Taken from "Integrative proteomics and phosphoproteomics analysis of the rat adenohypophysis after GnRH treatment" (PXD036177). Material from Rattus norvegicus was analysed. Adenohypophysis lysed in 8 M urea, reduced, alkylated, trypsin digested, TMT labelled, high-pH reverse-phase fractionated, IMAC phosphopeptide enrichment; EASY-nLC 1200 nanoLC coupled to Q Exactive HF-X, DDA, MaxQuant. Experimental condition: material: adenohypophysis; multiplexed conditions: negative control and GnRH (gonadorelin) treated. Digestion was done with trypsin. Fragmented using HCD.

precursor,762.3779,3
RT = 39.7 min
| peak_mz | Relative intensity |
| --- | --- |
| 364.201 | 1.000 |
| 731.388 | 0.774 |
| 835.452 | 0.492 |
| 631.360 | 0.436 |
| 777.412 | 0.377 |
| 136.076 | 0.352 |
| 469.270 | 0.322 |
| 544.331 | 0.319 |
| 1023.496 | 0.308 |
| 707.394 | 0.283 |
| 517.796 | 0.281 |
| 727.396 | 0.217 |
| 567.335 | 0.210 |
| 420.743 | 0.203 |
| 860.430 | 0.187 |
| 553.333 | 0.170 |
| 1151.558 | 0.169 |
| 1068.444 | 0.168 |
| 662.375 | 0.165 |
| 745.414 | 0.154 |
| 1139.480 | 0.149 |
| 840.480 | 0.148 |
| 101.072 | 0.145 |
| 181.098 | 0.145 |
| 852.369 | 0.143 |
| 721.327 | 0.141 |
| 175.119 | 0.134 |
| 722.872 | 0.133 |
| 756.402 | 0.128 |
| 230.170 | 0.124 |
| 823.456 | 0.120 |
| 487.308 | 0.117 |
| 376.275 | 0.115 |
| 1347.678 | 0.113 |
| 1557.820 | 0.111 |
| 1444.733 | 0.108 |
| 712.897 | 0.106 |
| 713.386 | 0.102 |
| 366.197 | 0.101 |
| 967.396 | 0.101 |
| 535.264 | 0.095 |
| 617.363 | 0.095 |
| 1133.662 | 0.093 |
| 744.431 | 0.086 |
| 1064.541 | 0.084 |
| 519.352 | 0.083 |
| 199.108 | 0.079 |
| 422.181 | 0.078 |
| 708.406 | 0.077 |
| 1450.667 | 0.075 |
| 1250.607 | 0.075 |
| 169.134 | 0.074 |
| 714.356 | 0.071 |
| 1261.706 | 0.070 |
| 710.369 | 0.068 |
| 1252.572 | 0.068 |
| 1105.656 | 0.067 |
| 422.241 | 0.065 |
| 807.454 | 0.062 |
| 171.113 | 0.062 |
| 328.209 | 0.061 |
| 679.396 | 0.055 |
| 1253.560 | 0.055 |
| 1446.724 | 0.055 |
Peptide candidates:
#1 [TMT6plex]-SAVGYQPTLATDMGTMQER: firm, 99%
Modifications: a TMT 6/10/11-plex tag on the N-terminus
Calculated mass: 2284.1031 Da
Mass error: +3.9 ppm
Matched intensity: 27%
Bond coverage: 11 of 18
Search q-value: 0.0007
Measured neutral mass: 2284.112 Da
Residues whose order the peaks leave open: S1-V3, P7-T8, G14-E18
Peak labels: 101.072 (imm(Q)) | 136.076 (imm(Y)) | 175.119 (y1+) | 230.170 (tag ion) | 487.308 (b3+) | 544.331 (b4+) | 679.396 (a5+) | 707.394 (b5+) | 721.327 (y6+) | 807.454 (a6+) | 835.452 (b6+) | 852.369 (y7+) | 967.396 (y8+) | 1068.444 (y9+) | 1139.480 (y10+) | 1252.572 (y11+) | 1450.667 (y13+)